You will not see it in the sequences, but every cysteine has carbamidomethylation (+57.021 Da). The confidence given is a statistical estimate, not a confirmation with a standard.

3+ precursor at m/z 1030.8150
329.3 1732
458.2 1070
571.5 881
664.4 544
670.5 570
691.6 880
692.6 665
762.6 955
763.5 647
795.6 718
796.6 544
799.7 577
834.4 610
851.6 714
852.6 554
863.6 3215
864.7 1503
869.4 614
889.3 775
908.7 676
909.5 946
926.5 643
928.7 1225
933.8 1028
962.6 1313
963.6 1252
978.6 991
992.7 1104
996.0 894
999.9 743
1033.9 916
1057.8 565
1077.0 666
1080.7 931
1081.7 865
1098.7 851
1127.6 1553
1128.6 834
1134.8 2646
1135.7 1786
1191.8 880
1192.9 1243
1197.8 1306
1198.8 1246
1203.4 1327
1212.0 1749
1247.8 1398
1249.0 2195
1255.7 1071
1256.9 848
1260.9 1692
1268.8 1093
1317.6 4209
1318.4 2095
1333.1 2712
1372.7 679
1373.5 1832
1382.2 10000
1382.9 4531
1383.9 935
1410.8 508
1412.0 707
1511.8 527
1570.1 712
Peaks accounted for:
329.3 → y3
458.2 → y4
571.5 → y5
670.5 → y6
799.7 → y7
869.4 → b19-98^2
909.5 → b9
928.7 → y8
933.8 → b21-98^2
1127.6 → y10
1128.6 → y10 iso1
1192.9 → b12
1212.0 → b26-98^2
1249.0 → y26^2
1255.7 → y12
1256.9 → y12 iso1
1260.9 → b26^2
1317.6 → b27^2
1333.1 → b28-98^2
1372.7 → b28-18^2
1511.8 → y16
Peptide: RES(+79.97)AASGLGGLLEEEGAGAGAAQEEVLEPGR
Estimated probability: 50%
Close rivals: RESAAS(+79.97)GLGGLLEEEGAGAGAAQEEVLEPGR, probability 40%
Measured neutral mass: 3089.423 Da

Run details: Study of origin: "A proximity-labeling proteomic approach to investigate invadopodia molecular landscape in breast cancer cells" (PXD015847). Source species: Homo sapiens. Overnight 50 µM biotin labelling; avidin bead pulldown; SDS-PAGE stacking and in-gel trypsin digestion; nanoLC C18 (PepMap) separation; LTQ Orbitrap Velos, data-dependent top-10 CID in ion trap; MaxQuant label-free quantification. The sample: strain: MDA-MB-231; material: cells; extract: avidin pulldown of biotinylated proteins. Enzyme used for proteolysis: trypsin. Which instrument? LTQ Orbitrap Velos. Fragment tolerance: 0.5 m/z.